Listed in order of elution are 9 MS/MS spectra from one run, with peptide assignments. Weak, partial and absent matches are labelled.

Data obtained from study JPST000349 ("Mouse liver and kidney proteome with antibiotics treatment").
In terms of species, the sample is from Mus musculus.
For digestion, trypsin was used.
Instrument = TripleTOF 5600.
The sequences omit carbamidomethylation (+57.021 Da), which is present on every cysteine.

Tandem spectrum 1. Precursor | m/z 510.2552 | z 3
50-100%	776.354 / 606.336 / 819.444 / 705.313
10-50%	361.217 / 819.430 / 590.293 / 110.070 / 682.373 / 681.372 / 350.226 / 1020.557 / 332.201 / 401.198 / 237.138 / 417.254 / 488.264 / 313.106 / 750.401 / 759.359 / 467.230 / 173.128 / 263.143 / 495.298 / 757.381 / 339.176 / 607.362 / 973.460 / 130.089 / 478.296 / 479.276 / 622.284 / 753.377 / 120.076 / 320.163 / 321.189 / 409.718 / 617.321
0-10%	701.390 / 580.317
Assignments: 361.217 = y3; 590.293 = y5; 705.313 = y6; 776.354 = y7; 237.138 = b2; 606.336 = b5; 110.070 = H immonium
Sequence: HVLQQFADNDVSR
Estimated confidence: 0.99
Close rivals: none close
Modified residues: none | Molecular formula: C65H101N21O22 | Mass error: +0.5 ppm | Backbone bonds with an ion: 6 of 12 | Order not fixed by the main ion series: H1-V2, L3-Q5, N9-D10, V11-R13

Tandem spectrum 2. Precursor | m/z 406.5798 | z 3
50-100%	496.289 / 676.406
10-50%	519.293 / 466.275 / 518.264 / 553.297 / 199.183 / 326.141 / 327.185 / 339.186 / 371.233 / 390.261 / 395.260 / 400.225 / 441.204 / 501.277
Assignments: 466.275 = y3; 676.406 = y5; 395.260 = y6++; 496.289 = y8++; 199.183 = a2
Sequence: LISDLPIYKR
Estimated confidence: 0.75
Close rivals: LISDLPLYKR, 0.10
These differ only by I and L, which have the same mass.

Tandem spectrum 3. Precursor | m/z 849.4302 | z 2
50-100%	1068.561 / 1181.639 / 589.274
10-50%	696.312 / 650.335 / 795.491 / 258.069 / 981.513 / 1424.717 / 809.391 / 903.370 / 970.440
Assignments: 1068.561 = y10; 1181.639 = y11; 1424.717 = y13; 903.370 = b8
Sequence: ICDQISDAVLDAHLK
Estimated confidence: 0.90
Close rivals: none close
Modified residues: only the fixed ones | Molecular formula: C72H120N20O25S | Mass error: +0.3 ppm | Backbone bonds with an ion: 4 of 14 | Order not fixed by the main ion series: I1-C2, D3-Q4, S6-A8, V9-K15

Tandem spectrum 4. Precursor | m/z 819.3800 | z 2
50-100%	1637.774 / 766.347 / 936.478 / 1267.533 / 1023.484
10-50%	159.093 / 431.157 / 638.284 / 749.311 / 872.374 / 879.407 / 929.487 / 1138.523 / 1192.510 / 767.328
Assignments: 638.284 = y5; 766.347 = y6; 1023.484 = y9; 1138.523 = y10; 1267.533 = y11; 749.311 = y6-NH3; 431.157 = int WED; 159.093 = W immonium
Sequence: ALWEDSGIQNAYDR
Estimated confidence: 0.90
Close rivals: none close
Modified residues: none | Molecular formula: C71H104N20O25 | Mass error: -1.6 ppm | Backbone bonds with an ion: 5 of 13 | Order not fixed by the main ion series: A1-W3, S6-I8, N10-R14

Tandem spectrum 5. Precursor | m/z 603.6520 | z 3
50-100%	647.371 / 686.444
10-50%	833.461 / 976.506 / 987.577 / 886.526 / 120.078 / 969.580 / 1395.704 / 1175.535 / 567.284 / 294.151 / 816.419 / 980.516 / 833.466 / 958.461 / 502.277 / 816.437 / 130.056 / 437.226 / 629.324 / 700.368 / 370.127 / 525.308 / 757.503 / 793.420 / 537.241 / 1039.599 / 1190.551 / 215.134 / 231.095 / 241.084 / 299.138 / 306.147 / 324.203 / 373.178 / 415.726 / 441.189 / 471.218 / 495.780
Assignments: 647.371 = y6; 833.461 = y7; 980.516 = y8; 629.324 = b5; 976.506 = b8; 816.419 = y7-NH3; 120.078 = F immonium
Sequence: LKEEEVTFWTQSLAK
Estimated confidence: 0.90
Close rivals: none close
Modified residues: none | Molecular formula: C83H129N19O26 | Mass error: -0.8 ppm | Backbone bonds with an ion: 4 of 14 | Order not fixed by the main ion series: L1-E5, V6-T7, T10-K15

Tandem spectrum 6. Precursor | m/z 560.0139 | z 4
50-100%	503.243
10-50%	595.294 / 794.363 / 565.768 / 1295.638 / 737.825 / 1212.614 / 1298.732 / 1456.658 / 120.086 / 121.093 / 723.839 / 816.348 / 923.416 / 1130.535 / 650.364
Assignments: 503.243 = y4; 923.416 = y7; 1130.535 = b10; 565.768 = b10++; 737.825 = b13++; 794.363 = b14++; 1456.658 = b13-H2O
Sequence: GKEAPFTHFDPSCLFPACR
Estimated confidence: 0.90
Close rivals: none close
Modified residues: only the fixed ones | Molecular formula: C100H145N27O28S2 | Mass error: +3.2 ppm | Backbone bonds with an ion: 5 of 18 | Order not fixed by the main ion series: G1-D10, P11-S12, P16-R19

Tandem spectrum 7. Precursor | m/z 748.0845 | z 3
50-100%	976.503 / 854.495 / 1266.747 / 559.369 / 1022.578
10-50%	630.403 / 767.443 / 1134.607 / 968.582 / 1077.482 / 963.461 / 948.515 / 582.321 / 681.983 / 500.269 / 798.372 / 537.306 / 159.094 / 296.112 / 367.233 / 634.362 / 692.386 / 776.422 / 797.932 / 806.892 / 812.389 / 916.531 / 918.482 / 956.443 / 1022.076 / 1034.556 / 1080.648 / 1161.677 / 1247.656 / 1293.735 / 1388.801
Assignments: 630.403 = y6; 767.443 = y7; 854.495 = y8; 1080.648 = y10; 1266.747 = y11; 1022.076 = y17++; 976.503 = b8; 1034.556 = b18++; 797.932 = b13-H2O++; 918.482 = b16-H2O++; 948.515 = a8; 159.094 = W immonium
Sequence: AQPIRWSHWILSHAVALTR
Estimated confidence: 0.90
Close rivals: none close
Modified residues: none | Molecular formula: C104H160N32O24 | Mass error: +1.5 ppm | Backbone bonds with an ion: 7 of 18 | Order not fixed by the main ion series: A1-Q2, P3-H8, A14-T18

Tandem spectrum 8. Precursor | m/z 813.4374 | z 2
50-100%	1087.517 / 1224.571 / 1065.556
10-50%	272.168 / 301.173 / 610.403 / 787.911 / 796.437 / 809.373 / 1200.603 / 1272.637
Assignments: 272.168 = y2; 1087.517 = y9; 1200.603 = y10; 1224.571 = b11-NH3
Sequence: IIQALNECLDALPR
Estimated confidence: 0.60
Close rivals: none close

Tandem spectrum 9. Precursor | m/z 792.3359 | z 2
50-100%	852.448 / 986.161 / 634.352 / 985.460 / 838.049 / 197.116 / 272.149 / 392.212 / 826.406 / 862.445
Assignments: 392.212 = y4; 634.352 = y6; 852.448 = y8
Sequence: [Gln->pyro-Glu]-QWCNCAFLESSAK
Estimated confidence: 0.90
Close rivals: none close
Modified residues: cyclisation to pyroglutamate on the N-terminus | Molecular formula: C68H98N18O22S2 | Mass error: +1.8 ppm | Backbone bonds with an ion: 3 of 12 | Order not fixed by the main ion series: Q1-C5, A6-F7, L8-E9, S10-K13